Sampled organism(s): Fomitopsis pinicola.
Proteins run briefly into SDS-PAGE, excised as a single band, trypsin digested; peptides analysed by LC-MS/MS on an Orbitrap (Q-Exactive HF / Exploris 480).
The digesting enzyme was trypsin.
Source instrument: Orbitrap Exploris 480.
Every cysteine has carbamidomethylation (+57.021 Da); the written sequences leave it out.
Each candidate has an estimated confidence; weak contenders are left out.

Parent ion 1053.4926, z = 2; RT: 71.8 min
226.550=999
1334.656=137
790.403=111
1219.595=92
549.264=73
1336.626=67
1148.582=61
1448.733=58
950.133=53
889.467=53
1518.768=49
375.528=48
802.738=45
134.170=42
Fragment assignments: 549.26: y5 | 790.40: y8 | 889.47: y9 | 1148.58: y11 | 1219.60: y12 | 1334.66: y13 | 1518.77: y15
Proposed peptide: TENQDAIDACVVGALGDTTR, 0.90
Elemental formula: C84H140N26O35S; Theoretical neutral mass: 2104.9695 Da; Mass error: +0.5 ppm; Protein: Plasma membrane ATPase (FOMPIDRAFT_1025507, S8FCA1); Precursor neutral mass: 2104.971 Da